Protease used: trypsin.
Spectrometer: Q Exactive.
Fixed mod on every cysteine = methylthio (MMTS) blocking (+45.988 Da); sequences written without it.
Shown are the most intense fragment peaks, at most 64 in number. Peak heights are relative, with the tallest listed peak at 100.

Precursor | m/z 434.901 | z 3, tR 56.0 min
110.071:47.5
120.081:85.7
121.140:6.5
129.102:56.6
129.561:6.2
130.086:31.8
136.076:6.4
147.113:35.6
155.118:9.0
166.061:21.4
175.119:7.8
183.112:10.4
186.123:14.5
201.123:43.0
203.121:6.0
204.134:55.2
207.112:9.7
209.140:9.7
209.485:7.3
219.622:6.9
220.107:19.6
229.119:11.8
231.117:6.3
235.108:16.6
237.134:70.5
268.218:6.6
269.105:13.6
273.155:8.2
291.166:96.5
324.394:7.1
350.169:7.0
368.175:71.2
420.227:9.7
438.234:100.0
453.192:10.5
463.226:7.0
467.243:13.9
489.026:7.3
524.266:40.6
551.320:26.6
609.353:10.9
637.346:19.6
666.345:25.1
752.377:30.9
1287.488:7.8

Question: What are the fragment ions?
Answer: y4 (438.234), y3 (291.166), imm F (120.081), b3 (368.175), b2 (237.134), y1-H2O (129.102), y2 (204.134), imm H (110.071), internal LD-CO (201.123), b5 (524.266), y1 (147.113), y1-NH3 (130.086), b7 (752.377), y5 (551.320), y6 (666.345), b6 (637.346), internal FS (235.108), y2-H2O (186.123), b4 (467.243), internal HM (269.105), internal LD (229.119), a6 (609.353), y4-H2O (420.227), a2 (209.140), internal FS-CO (207.112), y3-H2O (273.155), y4(2+) (219.622), internal MV (231.117), internal MV-CO (203.121)

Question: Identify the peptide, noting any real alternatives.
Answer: VHMVGLDIFSGK (very high)

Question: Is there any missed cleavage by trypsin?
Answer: There are none.

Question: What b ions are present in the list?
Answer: b2, b3, b4, b5, b6 and b7.

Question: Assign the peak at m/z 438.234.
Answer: m/z 438.234 represents y4, namely the last 4 residues (FSGK), charge 1+.

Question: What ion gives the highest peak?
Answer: m/z 438.234 represents y4, namely the last 4 residues (FSGK), charge 1+.